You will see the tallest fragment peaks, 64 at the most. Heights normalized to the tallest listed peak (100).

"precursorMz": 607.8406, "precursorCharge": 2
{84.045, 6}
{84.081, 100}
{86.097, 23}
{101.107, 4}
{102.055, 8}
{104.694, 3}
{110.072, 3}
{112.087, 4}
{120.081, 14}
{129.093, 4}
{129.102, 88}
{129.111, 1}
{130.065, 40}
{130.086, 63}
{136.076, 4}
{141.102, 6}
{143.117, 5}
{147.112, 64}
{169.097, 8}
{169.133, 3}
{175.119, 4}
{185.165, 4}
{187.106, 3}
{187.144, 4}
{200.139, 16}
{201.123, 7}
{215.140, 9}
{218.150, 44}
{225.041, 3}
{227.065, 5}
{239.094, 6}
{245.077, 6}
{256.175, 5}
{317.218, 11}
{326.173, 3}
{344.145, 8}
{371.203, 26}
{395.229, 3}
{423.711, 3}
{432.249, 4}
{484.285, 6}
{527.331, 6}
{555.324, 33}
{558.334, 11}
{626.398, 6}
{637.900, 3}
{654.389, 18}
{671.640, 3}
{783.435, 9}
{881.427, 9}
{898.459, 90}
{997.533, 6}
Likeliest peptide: RVDLAVEDVAK (near certain)
Modifications: none
Calculated mass: 1213.6667 Da
Intensity explained: 82%
Bonds covered: 9 of 10
Organism: Priestia megaterium
Measured neutral mass: 1213.667 Da
Peak identities:
- 84.045: Imm-E-H2O
- 84.081: Imm-K-NH3
- 86.097: Imm-L/I
- 101.107: Imm-K
- 102.055: Imm-E
- 112.087: Imm-R-NH3
- 129.102: y1-H2O
- 130.086: y1-NH3
- 147.112: y1
- 200.139: y2-H2O
- 201.123: y2-NH3
- 218.150: y2
- 227.065: ED-H2O internal
- 245.077: ED internal
- 256.175: b2
- 317.218: y3
- 344.145: VED internal
- 371.203: b3
- 432.249: y4
- 484.285: b4
- 527.331: a5
- 555.324: b5
- 626.398: a6
- 654.389: b6
- 783.435: b7
- 881.427: b8-NH3
- 898.459: b8
- 997.533: b9

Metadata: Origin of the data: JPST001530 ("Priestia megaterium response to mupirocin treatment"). Sample origin: Priestia megaterium NBRC 15308 = ATCC 14581. Experimental condition: strain: NBRC 15308 (ATCC 14581). The proteins had been digested by trypsin. Instrument for these spectra: Q Exactive.